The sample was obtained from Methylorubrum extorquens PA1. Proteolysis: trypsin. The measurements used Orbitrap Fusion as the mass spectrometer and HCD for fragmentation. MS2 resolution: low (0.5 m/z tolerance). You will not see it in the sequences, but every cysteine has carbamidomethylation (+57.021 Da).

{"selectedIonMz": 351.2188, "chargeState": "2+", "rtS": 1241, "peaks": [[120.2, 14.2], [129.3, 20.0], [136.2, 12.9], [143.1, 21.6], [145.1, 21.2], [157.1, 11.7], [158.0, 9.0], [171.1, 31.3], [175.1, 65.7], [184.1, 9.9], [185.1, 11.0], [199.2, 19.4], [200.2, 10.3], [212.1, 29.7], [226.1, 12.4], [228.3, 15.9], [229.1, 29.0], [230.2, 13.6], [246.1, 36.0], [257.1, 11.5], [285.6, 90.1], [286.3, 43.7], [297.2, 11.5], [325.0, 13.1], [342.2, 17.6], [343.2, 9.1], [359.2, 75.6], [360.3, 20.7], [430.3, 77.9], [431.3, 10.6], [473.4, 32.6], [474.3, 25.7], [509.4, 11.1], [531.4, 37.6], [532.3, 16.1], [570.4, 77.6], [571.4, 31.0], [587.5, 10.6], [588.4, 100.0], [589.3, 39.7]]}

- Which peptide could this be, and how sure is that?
  1. LGTALAR, 0.99

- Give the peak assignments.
  a2	143.1
y1-H2O	157.1
b2	171.1
y1	175.1
y2-NH3	229.1
y2	246.1
y3	359.2
y3 iso1	360.3
y4	430.3
y4 iso1	431.3
y5	531.4
y5 iso1	532.3
y6	588.4
y6 iso1	589.3

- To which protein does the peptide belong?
  Cytokinin riboside 5'-monophosphate phosphoribohydrolase (BK022_20595, A0A1S1P1R7), residues 28 to 34; it is shared, with other genes numbering 1.